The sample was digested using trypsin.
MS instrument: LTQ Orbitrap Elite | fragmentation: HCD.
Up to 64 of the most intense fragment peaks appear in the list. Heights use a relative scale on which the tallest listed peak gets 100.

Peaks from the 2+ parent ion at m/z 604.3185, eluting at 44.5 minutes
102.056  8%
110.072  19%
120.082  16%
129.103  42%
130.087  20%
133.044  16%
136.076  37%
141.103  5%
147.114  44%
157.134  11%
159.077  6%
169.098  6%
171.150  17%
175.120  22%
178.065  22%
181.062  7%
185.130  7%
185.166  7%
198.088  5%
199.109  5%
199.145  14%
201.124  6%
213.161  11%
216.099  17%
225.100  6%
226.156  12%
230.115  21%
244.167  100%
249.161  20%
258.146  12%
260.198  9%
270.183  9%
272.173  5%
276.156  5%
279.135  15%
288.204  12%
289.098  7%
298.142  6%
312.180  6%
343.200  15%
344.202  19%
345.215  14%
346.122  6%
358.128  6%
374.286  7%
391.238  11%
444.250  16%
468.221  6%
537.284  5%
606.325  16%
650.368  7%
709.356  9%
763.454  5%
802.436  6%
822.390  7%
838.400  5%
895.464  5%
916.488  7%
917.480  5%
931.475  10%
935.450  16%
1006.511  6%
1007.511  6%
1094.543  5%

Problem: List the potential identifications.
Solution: {"IYETLNEPTK": "95%", "IYETLNETPK": "5%"}
Two adjacent residues could be the other way round.

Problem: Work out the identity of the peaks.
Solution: y1+ 147.114, y3+ 345.215, y7+ 802.436, y8+ 931.475, y9+ 1094.543, y1-H2O+ 129.103, y1-NH3+ 130.087, a2+ 249.161, imm E 102.056, imm Y 136.076

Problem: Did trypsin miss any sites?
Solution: None.